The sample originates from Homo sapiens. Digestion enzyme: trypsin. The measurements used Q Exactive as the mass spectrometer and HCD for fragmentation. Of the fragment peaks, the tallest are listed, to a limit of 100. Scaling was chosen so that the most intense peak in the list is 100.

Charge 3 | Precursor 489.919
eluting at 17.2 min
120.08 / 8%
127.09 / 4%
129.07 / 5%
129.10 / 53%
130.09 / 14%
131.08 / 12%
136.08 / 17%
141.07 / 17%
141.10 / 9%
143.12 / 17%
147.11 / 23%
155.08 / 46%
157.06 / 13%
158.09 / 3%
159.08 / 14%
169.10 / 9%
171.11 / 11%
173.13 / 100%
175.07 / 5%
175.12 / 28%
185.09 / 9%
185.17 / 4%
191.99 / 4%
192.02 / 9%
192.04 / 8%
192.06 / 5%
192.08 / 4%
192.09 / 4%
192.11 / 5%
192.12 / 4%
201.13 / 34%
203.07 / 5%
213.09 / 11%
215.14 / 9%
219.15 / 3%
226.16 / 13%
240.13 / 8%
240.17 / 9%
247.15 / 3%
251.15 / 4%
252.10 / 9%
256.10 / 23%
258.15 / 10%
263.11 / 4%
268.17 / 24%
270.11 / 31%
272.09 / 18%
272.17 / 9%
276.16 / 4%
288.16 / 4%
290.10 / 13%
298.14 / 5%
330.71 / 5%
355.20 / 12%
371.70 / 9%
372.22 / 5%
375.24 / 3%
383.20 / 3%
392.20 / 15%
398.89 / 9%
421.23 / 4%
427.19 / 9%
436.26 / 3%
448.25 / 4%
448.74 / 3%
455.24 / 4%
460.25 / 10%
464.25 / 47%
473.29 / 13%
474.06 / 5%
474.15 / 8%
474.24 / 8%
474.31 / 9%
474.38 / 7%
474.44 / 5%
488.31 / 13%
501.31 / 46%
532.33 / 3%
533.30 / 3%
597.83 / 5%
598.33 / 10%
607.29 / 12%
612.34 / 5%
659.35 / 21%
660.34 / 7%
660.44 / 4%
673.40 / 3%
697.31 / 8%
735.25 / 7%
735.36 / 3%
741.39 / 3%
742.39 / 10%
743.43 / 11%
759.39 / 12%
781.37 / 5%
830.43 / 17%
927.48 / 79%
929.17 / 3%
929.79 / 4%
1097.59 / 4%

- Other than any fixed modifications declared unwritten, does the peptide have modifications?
  No, there is none to report.

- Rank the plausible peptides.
  1. ASDPGLPAEEPKEK: 99%

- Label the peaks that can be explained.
  147.11: y(1)
276.16: y(2)
501.31: y(4)
251.15: y(4)(2+)
759.39: y(6)
830.43: y(7)
927.48: y(8)
464.25: y(8)(2+)
1097.59: y(10)
597.83: y(11)(2+)
398.89: y(11)(3+)
159.08: b(2)
129.10: y(1)-18
130.09: y(1)-17
258.15: y(2)-18
612.34: y(5)-18
741.39: y(6)-18
455.24: y(8)-18(2+)
141.07: b(2)-18
256.10: b(3)-18
131.08: a(2)
268.17: int(PGL)
270.11: int(DPG)
298.14: int(PAE)
355.20: int(EPK)
383.20: int(DPGL)
427.19: int(PAEE)
436.26: int(PGLPA)